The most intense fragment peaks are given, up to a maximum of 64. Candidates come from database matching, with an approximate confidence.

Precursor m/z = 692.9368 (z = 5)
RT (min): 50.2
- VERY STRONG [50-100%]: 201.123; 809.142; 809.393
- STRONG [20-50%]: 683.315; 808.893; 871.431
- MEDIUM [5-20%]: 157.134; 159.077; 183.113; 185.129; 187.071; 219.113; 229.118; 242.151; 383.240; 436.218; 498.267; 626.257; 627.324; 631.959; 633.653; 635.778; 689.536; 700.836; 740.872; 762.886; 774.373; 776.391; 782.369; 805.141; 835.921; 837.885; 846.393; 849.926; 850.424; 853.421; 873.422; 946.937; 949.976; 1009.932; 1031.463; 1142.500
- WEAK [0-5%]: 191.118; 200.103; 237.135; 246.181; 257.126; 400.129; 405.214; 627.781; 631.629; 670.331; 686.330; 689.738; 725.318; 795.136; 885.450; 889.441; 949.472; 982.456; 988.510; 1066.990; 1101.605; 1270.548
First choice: DLGEENFKALVLIAFAQYLQQC[+57.0215]PFEDHVK with a calcium ion in place of two protons (+37.947 Da); the site is not settled
Confidence: 90%
Other contenders: none
Fragment annotation:
* 246.181 = y_2 +VK
* 383.240 = y_3 +H
* 498.267 = y_4 +D
* 774.373 = y_6 +FE
* 871.431 = y_7 +P
* 436.218 = y_7(2+)
* 1031.463 = y_8 +C[+57.0215]
* 700.836 = y_11(2+) +LQQ
* 782.369 = y_12(2+) +Y
* 846.393 = y_13(2+) +Q
* 229.118 = b_2 +DL
* 627.781 = b_11(2+)
* 740.872 = b_13(2+) +LI
* 776.391 = b_14(2+) +A
* 849.926 = b_15(2+) +F
* 885.450 = b_16(2+) +A
* 949.472 = b_17(2+) +Q
* 853.421 = y_7-H2O
* 1142.500 = y_9-NH3
* 1270.548 = y_10-NH3
* 635.778 = y_10-NH3(2+)
* 837.885 = y_13-NH3(2+)
* 946.937 = y_15-NH3(2+)
* 982.456 = y_16-NH3(2+)
* 201.123 = a_2
* 689.536 = p-NH3(5+)
* 157.134 = internal AL-CO
* 185.129 = internal AL
* 191.118 = internal AF-CO
* 200.103 = internal AQ
* 219.113 = internal AF
* 237.135 = internal HV
* 242.151 = internal LQ
* 257.126 = internal QQ
* 405.214 = internal QYL
* 626.257 = internal PFEDH
* 689.738 = p-NH3(5+) iso1
* 850.424 = b_15(2+) iso1
* 949.976 = b_17(2+) iso1

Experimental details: The sample: material: plasma. Proteolysis was carried out with trypsin. Precursors were fragmented using HCD.